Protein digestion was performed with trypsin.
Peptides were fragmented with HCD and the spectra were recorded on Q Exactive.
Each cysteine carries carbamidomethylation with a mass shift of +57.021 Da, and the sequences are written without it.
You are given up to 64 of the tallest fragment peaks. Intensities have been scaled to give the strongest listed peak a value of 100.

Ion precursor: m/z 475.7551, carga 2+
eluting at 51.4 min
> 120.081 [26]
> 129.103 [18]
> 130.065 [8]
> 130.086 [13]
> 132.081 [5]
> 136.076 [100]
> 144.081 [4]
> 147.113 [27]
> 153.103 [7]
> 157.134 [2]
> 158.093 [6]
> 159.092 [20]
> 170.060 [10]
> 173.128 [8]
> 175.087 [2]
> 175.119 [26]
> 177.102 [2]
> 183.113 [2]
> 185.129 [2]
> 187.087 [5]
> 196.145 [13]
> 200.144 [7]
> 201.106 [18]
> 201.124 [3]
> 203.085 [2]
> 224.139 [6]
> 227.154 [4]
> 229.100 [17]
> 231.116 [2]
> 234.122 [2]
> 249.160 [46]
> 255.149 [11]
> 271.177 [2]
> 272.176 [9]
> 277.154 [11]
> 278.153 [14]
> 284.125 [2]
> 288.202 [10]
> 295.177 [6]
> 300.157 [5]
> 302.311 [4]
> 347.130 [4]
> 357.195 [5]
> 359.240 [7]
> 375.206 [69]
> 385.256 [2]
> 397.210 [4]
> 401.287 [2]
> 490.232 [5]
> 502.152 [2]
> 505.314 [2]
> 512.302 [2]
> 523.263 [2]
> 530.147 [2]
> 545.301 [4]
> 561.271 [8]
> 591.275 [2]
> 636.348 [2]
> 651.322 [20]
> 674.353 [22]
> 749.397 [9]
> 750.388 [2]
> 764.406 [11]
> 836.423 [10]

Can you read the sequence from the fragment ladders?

The precursor, m/z 475.7551 with charge state 2+, has neutral mass 949.496 Da.

From a start of water plus a proton (19.018), the y ions read from the C-terminal end:
y1 147.113: +128.095 = K
y2 278.153: +131.040 = M
y3 375.206: +97.053 = P
y4 490.232: +115.026 = D
y5 561.271: +71.039 = A
y6 674.353: +113.082 = L/I
The last y ion falls 276.15 short of MH+, which corresponds to a gap (could be L/I + Y, in either order)

Reading, N- to C-terminus: [276.15]LADPMK (unresolved stretches are given as masses). Read L as L or I.

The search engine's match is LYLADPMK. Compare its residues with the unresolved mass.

The gap of 276.15 is LY, calculated 276.147.
Its calculated mass is 949.494 Da, and the precursor gives 949.496.

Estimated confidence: 0.99
Fragment assignments: 136.076 -> immonium Y, 375.206 -> y(3), 249.160 -> a(2), 147.113 -> y(1), 674.353 -> y(6), 201.106 -> internal-PM-CO, 129.103 -> y(1)-H2O, 229.100 -> internal-PM, 278.153 -> y(2), 130.086 -> y(1)-NH3, 277.154 -> b(2), 561.271 -> y(5), 357.195 -> y(3)-H2O, 490.232 -> y(4), 300.157 -> internal-LAD, 397.210 -> internal-LADP, 284.125 -> internal-ADP, 157.134 -> internal-LA-CO, 185.129 -> internal-LA